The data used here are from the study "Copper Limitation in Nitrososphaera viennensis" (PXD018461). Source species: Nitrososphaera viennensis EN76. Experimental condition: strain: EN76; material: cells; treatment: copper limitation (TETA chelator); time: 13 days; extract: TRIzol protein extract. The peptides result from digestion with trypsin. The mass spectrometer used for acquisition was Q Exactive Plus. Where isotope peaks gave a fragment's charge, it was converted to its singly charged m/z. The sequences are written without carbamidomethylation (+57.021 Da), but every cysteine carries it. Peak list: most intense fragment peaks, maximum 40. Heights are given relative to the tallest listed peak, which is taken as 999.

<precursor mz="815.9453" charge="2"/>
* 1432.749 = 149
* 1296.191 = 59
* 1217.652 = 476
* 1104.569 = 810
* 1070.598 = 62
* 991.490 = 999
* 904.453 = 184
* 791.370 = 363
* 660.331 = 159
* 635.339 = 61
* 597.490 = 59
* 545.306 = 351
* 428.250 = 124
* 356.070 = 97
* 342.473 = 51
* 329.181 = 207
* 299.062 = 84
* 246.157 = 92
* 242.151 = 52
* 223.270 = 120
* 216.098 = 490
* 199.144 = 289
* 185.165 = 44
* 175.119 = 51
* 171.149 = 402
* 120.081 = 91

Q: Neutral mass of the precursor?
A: 1629.876 Da, obtained as 2 × (m/z − 1.00728).

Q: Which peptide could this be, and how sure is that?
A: VVSQLLSLMDGLEAR (prob. 0.99)

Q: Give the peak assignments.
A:
175.119,y1
246.157,y2
545.306,y5
660.331,y6
791.370,y7
904.453,y8
991.490,y9
1104.569,y10
1217.652,y11
1432.749,y13
199.144,b2
171.149,a2
216.098,internal-SQ
242.151,internal-QL
329.181,internal-SQL
428.250,internal-VSQL

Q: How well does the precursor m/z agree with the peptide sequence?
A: Against the calculated m/z of 815.9453, the error is 0.0 ppm.

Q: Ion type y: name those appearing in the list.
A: y1, y2, y5, y6, y7, y8, y9, y10, y11 and y13.